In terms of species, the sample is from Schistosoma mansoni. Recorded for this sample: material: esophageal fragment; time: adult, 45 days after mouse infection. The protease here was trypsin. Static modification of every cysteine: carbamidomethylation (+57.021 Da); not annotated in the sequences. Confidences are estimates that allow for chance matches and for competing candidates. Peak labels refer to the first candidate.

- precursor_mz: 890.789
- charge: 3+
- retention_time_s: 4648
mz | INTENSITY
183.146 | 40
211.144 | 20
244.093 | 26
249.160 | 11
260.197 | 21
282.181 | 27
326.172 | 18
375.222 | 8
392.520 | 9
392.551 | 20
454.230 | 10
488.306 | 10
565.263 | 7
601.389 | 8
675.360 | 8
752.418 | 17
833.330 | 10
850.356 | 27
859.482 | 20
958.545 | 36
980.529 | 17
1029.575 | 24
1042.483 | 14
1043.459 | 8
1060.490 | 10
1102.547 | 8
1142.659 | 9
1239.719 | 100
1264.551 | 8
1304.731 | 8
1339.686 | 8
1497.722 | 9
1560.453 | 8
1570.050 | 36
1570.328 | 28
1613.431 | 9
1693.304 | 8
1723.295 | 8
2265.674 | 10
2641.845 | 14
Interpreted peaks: 260.197 [y2 +IK], 375.222 [y3 +D], 488.306 [y4 +I], 601.389 [y5 +L], 859.482 [y7 +EE], 958.545 [y8 +V], 1029.575 [y9 +A], 1142.659 [y10 +L], 1239.719 [y11 +P], 850.356 [b8], 1060.490 [b10 +PI], 833.330 [b8-NH3], 1042.483 [b10-H2O], 1043.459 [b10-NH3], 249.160 [a2], 211.144 [internal-PI], 244.093 [internal-EN], 282.181 [internal-PLA], 326.172 [internal-DPI], 454.230 [internal-PIDQ]
Best candidate: YLGENGTDPIDQQPLAVEELIDIK - good, 90%
Chemical formula: C118H188N28O42; Taxon: Schistosoma mansoni; Measured neutral mass: 2669.345 Da